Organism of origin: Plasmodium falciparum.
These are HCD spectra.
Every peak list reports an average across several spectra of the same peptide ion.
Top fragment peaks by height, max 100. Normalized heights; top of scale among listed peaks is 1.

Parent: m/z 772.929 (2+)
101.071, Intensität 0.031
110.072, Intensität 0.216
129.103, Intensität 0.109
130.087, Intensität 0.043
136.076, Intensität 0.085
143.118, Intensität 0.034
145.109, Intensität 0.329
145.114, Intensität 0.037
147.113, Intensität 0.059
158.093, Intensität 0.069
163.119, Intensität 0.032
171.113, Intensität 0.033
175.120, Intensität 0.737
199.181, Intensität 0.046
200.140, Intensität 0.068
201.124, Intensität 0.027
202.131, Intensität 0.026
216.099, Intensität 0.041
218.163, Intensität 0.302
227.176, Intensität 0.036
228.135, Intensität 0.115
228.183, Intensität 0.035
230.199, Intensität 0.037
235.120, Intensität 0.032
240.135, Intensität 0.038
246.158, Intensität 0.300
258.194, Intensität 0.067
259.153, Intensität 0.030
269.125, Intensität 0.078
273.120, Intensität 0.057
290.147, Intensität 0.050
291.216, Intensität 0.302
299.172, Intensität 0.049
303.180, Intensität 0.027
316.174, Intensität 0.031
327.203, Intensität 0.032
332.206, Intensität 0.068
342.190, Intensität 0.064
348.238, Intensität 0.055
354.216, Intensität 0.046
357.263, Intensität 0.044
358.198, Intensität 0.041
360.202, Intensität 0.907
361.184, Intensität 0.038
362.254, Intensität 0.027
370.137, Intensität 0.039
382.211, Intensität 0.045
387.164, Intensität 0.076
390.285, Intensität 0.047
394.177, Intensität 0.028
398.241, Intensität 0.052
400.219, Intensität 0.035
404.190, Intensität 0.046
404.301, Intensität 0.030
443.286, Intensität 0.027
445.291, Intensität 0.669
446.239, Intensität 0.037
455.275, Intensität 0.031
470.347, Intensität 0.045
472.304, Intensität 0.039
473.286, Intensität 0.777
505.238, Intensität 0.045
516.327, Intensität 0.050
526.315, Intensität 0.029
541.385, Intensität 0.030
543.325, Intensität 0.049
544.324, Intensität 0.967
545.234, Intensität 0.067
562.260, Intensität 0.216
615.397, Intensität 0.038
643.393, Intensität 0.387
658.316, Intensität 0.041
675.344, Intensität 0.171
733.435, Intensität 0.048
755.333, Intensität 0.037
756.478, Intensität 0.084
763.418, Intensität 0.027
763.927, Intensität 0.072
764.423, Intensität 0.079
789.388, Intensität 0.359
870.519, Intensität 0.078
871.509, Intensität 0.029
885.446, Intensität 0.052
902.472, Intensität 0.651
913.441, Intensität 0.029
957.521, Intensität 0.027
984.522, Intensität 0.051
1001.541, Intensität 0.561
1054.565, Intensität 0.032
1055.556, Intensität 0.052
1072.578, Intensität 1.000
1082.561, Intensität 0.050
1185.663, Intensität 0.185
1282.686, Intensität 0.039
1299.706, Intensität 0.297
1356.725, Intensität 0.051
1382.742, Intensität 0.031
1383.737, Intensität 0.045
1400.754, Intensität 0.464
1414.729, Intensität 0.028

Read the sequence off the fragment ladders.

Neutral mass 1543.843 Da (precursor m/z 772.929, 2+).

y fragments, read from the C-terminus, starting with one water and one proton (19.018):
y1 175.120: +156.102 = R
y2 290.147: +115.027 = D
y3 404.190: +114.043 = N
y4 505.238: +101.048 = T
y5 562.260: +57.022 = G
y6 675.344: +113.084 = L/I
y7 789.388: +114.044 = N
y8 902.472: +113.084 = L/I
y9 1001.541: +99.069 = V
y10 1072.578: +71.037 = A
y11 1185.663: +113.085 = L/I
y12 1299.706: +114.043 = N
Whole peptide (MH+) minus the last y ion: 245.14 = T with the terminal +144.10

Take a proton (1.007) as the start and read the b series from the N-terminus:
b1 246.158: +245.151 = T with the terminal +144.10
b2 360.202: +114.044 = N
b3 473.286: +113.084 = L/I
b4 544.324: +71.038 = A
b5 643.393: +99.069 = V
b6 756.478: +113.085 = L/I
b7 870.519: +114.041 = N

The matching sequence is [iTRAQ4plex]-TNIAVLNLGTNDR, which has a calculated mass of 1543.844 Da. The ladders do not distinguish L from I.

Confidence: very strong, 99%
Ions assigned:
| m/z | ion |
|---|---|
| 143.118 | int. AV-28 |
| 145.109 | intact tag |
| 158.093 | y1-17 |
| 171.113 | int. AV |
| 175.120 | y1 |
| 200.140 | int. NI-28 |
| 216.099 | int. TN |
| 218.163 | a1 |
| 228.135 | int. NI |
| 246.158 | b1 |
| 273.120 | y2-17 |
| 290.147 | y2 |
| 299.172 | int. NIA |
| 327.203 | int. VLN |
| 332.206 | a2 |
| 342.190 | b2-18 |
| 360.202 | b2 |
| 387.164 | y3-17 |
| 398.241 | int. NIAV |
| 404.190 | y3 |
| 445.291 | a3 |
| 455.275 | b3-18 |
| 473.286 | b3 |
| 505.238 | y4 |
| 516.327 | a4 |
| 526.315 | b4-18 |
| 544.324 | b4 |
| 545.234 | y5-17 |
| 562.260 | y5 |
| 615.397 | a5 |
| 643.393 | b5 |
| 658.316 | y6-17 |
| 675.344 | y6 |
| 756.478 | b6 |
| 763.927 | precursor-18^2+ |
| 764.423 | precursor-17^2+ |
| 789.388 | y7 |
| 870.519 | b7 |
| 871.509 | b7 isotope |
| 885.446 | y8-17 |
| 902.472 | y8 |
| 984.522 | y9-17 |
| 1001.541 | y9 |
| 1054.565 | y10-18 |
| 1055.556 | y10-17 |
| 1072.578 | y10 |
| 1185.663 | y11 |
| 1282.686 | y12-17 |
| 1299.706 | y12 |